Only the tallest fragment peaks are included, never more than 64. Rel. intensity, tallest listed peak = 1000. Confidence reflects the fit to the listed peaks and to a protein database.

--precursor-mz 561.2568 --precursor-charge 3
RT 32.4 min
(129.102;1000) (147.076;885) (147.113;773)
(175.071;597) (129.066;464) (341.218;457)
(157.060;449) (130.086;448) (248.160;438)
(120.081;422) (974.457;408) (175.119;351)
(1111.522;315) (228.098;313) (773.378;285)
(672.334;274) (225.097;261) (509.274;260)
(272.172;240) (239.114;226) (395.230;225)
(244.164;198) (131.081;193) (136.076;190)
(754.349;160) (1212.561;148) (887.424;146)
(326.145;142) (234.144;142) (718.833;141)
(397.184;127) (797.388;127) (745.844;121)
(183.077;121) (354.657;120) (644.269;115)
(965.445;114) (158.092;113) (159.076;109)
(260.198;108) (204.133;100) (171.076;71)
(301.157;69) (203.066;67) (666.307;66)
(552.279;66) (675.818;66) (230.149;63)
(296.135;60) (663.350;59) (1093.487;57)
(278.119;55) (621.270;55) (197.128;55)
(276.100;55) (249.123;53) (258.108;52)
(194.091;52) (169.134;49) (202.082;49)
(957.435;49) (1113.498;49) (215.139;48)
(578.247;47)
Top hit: SSASHTHSNTYNFTK (confidence 0.99)
PTMs: none | Theoretical neutral mass: 1680.7492 Da | Mass error: -0.4 ppm | Share of listed intensity explained: 73% | Backbone bonds with an ion: 12 of 14 | From protein: Adenomatous polyposis coli protein (Apc, Q61315) | Position in protein: 923-937 | Precursor neutral mass: 1680.749 Da
Peak assignments:
(129.102;1000)[y(1)-H2O] (147.076;885)[a(2)] (147.113;773)[y(1)]
(175.071;597)[b(2)] (129.066;464)[unassigned] (341.218;457)[unassigned]
(157.060;449)[b(2)-H2O] (130.086;448)[y(1)-NH3] (248.160;438)[y(2)]
(120.081;422)[imm. F] (974.457;408)[y(8)] (175.119;351)[unassigned]
(1111.522;315)[y(9)] (228.098;313)[b(3)-H2O] (773.378;285)[y(6)]
(672.334;274)[y(5)] (225.097;261)[int(SH)] (509.274;260)[y(4)]
(272.172;240)[unassigned] (239.114;226)[int(HT)] (395.230;225)[y(3)]
(244.164;198)[unassigned] (131.081;193)[int(SA-CO)] (136.076;190)[imm. Y]
(754.349;160)[y(13)++] (1212.561;148)[y(10)] (887.424;146)[y(7)]
(326.145;142)[int(SHT)] (234.144;142)[unassigned] (718.833;141)[y(12)++]
(397.184;127)[int(ASHT)] (797.388;127)[unassigned] (745.844;121)[unassigned]
(183.077;121)[unassigned] (354.657;120)[b(7)++] (644.269;115)[b(12)++]
(965.445;114)[unassigned] (158.092;113)[unassigned] (159.076;109)[int(SA)]
(260.198;108)[unassigned] (204.133;100)[unassigned] (171.076;71)[unassigned]
(301.157;69)[unassigned] (203.066;67)[unassigned] (666.307;66)[y(11)-H2O++]
(552.279;66)[unassigned] (675.818;66)[unassigned] (230.149;63)[y(2)-H2O]
(296.135;60)[int(ASH)] (663.350;59)[unassigned] (1093.487;57)[unassigned]
(278.119;55)[unassigned] (621.270;55)[unassigned] (197.128;55)[unassigned]
(276.100;55)[unassigned] (249.123;53)[int(FT)] (258.108;52)[unassigned]
(194.091;52)[unassigned] (169.134;49)[unassigned] (202.082;49)[int(SN)]
(957.435;49)[y(8)-NH3] (1113.498;49)[unassigned] (215.139;48)[unassigned]
(578.247;47)[b(11)-H2O++]

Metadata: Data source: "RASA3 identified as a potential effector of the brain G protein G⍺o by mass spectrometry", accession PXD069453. The analysed material came from Mus musculus. Proteins were digested with trypsin. The mass spectrometer was Q Exactive Plus.